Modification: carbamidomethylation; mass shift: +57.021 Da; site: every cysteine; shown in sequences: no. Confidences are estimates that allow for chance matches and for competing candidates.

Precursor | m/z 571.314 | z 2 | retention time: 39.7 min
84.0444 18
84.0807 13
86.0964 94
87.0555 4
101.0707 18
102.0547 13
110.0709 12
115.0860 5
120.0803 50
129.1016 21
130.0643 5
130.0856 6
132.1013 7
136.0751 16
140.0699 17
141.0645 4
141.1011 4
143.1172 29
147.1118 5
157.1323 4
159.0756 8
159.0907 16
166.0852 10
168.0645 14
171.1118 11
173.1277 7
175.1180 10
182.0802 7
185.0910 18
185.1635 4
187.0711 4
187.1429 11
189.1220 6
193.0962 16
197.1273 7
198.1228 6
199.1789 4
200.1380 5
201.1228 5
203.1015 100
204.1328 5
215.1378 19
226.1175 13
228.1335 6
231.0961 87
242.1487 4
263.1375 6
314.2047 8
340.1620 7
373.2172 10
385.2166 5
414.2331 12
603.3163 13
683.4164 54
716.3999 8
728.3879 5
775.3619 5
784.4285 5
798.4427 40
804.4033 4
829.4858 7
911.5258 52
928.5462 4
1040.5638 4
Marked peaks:
ion	m/z
a2+	203.1015
L/I immonium	86.0964
b2+	231.0961
y6+	683.4164
y8+	911.5258
y7+	798.4427
Q immonium	101.0707
E-H2O immonium	84.0444
internal PQ	226.1175
E immonium	102.0547
y4+	414.2331
y2-H2O+	171.1118
y1+	132.1013
y2+	189.1220
internal PQ-CO	198.1228
internal DLR	385.2166
b6+	728.3879
y9+	1040.5638
Likeliest peptide: TELDLRPQGL
Confidence in the match: very high, 99%
Also possible: none in contention
Modifications: none; Bond coverage: 7 of 9

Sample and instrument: Sample conditions: material: lung. Proteins were proteolysed with trypsin. Fragmentation was carried out by HCD.